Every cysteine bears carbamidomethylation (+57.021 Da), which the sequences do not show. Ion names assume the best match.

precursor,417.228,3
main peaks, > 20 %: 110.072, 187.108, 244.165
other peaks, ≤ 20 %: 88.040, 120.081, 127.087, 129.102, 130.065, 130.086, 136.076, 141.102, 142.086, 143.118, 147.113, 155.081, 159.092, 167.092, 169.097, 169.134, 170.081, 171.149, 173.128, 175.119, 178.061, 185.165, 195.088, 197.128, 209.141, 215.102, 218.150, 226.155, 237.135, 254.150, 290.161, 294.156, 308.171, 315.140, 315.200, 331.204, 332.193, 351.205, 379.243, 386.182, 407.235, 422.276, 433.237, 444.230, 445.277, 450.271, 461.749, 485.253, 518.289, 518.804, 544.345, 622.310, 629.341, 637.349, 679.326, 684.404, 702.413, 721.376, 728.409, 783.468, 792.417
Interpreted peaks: {"147.113": "y1 +K", "244.165": "y2 +P", "315.200": "y3 +A", "629.341": "y6 +GAW", "728.409": "y7 +V", "433.237": "y8++ +H", "461.749": "y9++ +G", "518.289": "y10++ +L", "215.102": "b2 +DV", "129.102": "y1-H2O", "130.086": "y1-NH3", "226.155": "y2-H2O", "88.040": "a1", "187.108": "a2", "141.102": "int(AP-CO)", "167.092": "int(GH-CO)", "169.097": "int(AP)", "195.088": "int(GH)", "209.141": "int(HV-CO)", "237.135": "int(HV)", "294.156": "int(GHV)", "308.171": "int(LGH)", "386.182": "int(GAWA)", "110.072": "Imm-H", "159.092": "Imm-W"}
Ranking:
1. DVLGHVGAWAPK 0.99
Mods: none
Calculated monoisotopic mass: 1248.6615 Da
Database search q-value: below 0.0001
Protein match: Aminotransferase, class I (MXAN_0531, Q1DEX3)
Residues: 288-299

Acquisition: The sample was prepared from Myxococcus xanthus DK 1622. Conditions of this sample: strain: DK1622 derivative. Protease used: trypsin. Instrument: Q Exactive.